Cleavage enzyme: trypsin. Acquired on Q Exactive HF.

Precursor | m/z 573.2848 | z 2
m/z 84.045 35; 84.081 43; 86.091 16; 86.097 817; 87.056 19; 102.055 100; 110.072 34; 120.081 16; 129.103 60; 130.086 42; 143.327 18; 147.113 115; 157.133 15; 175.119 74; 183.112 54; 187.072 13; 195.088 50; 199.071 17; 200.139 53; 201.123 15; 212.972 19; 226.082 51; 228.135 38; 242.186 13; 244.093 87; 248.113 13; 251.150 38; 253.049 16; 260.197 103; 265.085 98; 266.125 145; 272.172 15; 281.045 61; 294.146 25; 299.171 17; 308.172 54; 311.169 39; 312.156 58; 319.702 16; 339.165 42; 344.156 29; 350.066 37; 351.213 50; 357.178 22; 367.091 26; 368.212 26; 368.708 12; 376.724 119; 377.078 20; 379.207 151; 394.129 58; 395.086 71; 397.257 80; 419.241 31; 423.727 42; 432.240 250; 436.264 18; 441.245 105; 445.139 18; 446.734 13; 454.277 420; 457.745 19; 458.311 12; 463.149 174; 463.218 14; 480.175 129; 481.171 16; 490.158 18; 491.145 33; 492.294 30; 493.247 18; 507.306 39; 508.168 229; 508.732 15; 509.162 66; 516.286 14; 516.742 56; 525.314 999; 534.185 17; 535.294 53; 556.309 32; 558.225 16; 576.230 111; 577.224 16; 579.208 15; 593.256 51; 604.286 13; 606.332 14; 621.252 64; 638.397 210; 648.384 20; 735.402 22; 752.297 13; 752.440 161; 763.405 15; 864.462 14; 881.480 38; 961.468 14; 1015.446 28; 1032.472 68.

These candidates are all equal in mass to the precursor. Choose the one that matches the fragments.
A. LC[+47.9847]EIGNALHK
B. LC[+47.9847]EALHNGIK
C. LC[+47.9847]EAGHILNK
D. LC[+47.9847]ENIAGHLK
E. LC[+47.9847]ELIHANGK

LC[+47.9847]ENIAGHLK, candidate D.

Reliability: 0.90
Explained peaks:
147.113,y1
260.197,y2
397.257,y3
454.277,y4
525.314,y5
638.397,y6
319.702,y6(2+)
752.440,y7
376.724,y7(2+)
881.480,y8
441.245,y8(2+)
1032.472,y9
516.742,y9(2+)
265.085,b2
394.129,b3
508.168,b4
621.252,b5
129.103,y1-H2O
130.086,y1-NH3
242.186,y2-H2O
436.264,y4-H2O
368.212,y7-NH3(2+)
864.462,y8-NH3
432.240,y8-H2O(2+)
1015.446,y9-NH3
490.158,b4-H2O
491.145,b4-NH3
480.175,a4
593.256,a5
195.088,int. GH
200.139,int. NI-CO
226.082,int. EN-H2O
228.135,int. NI
244.093,int. EN
251.150,int. HL
253.049,int. C[+47.9847]E-CO
266.125,int. AGH
281.045,int. C[+47.9847]E
299.171,int. NIA
308.172,int. GHL
339.165,int. ENI-H2O
357.178,int. ENI
377.078,int. C[+47.9847]EN-H2O
379.207,int. IAGH
395.086,int. C[+47.9847]EN
84.045,imm. E-H2O
84.081,imm. K-NH3
86.097,imm. L/I
87.056,imm. N
102.055,imm. E
110.072,imm. H